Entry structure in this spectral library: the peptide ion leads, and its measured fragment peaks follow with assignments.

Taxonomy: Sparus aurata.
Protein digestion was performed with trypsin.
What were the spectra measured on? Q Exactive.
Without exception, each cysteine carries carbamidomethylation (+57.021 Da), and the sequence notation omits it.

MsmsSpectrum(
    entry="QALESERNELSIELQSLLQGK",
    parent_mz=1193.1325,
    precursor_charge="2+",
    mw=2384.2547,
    ions=[(1184.617,100,"precursor-17^2+"),(1184.122,30,"precursor-18^2+"),(445.274,26,"y4"),(332.190,25,"y3"),(1499.723,20,"b13"),(645.388,20,"y6"),(1370.683,19,"b12"),(315.164,17,"y3-17"),(750.363,17,"b13^2+"),(593.299,16),(204.133,15,"y2"),(905.946,14,"b16-17^2+"),(1170.566,14,"b10"),(1740.865,14,"b15"),(1612.808,14,"b14"),(1176.108,13),(314.180,13,"y3-18"),(886.529,13,"y8"),(1015.570,12,"y9"),(2054.065,11,"b18"),(905.446,11,"b16-18^2+"),(558.357,10,"y5"),(1940.983,9,"b17"),(494.232,9),(773.446,9,"y7"),(1057.483,9,"b9"),(1257.601,8,"b11"),(1215.687,7,"y11"),(1482.700,7,"b13-17"),(242.148,7,"int. LQ"),(1353.664,7,"b12-17"),(1175.613,6),(1153.545,6,"b10-17"),(311.169,6),(381.150,6),(914.453,6,"b16^2+"),(2027.078,6),(1912.989,6,"a17"),(806.907,6,"b14^2+"),(1342.690,5,"a12")]
)
Assignment confidence: very high